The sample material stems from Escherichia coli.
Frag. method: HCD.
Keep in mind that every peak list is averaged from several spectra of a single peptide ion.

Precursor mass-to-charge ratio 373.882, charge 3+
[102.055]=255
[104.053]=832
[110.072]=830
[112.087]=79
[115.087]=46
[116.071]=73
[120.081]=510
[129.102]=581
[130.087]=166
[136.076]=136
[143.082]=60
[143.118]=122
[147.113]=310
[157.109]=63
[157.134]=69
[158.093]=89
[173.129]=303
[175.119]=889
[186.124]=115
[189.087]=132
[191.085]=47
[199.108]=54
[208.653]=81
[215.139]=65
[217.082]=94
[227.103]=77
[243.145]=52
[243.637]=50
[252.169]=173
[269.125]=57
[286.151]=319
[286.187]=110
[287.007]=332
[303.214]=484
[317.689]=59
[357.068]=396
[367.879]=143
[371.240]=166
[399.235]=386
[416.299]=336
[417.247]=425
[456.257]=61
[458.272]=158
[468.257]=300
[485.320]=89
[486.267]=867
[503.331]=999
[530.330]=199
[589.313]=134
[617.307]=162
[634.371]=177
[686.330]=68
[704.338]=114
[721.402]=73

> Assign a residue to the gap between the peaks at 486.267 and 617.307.
The gap amounts to 131.040; the matching residue is methionine (M) at residue mass 131.040.

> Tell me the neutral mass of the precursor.
Neutral mass: 1118.624 Da; formula: (m/z − 1.00728) × 3.

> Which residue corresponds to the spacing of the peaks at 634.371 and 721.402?
Peak-to-peak difference 87.031; matches serine (S), residue mass 87.032.

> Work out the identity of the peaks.
mz,ion
175.12,y1
303.21,y2
416.30,y3
208.65,y3++
503.33,y4
252.17,y4++
634.37,y5
317.69,y5++
721.40,y6
286.15,b2
399.24,b3
486.27,b4
243.64,b4++
617.31,b5
704.34,b6
157.11,y1-H2O
158.09,y1-NH3
286.19,y2-NH3
485.32,y4-H2O
269.13,b2-NH3
468.26,b4-H2O
686.33,b6-H2O
371.24,a3
458.27,a4
589.31,a5
367.88,prec-H2O+++
102.06,imm(E)
104.05,imm(M)
112.09,imm(R-NH3)

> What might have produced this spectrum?
REISMSIKR
ID confidence: firm, 99%

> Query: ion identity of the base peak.
m/z 503.331 corresponds to y4, i.e. the last 4 residues (SIKR), charge 1+.

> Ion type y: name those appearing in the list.
y1, y2, y3, y4, y5 and y6.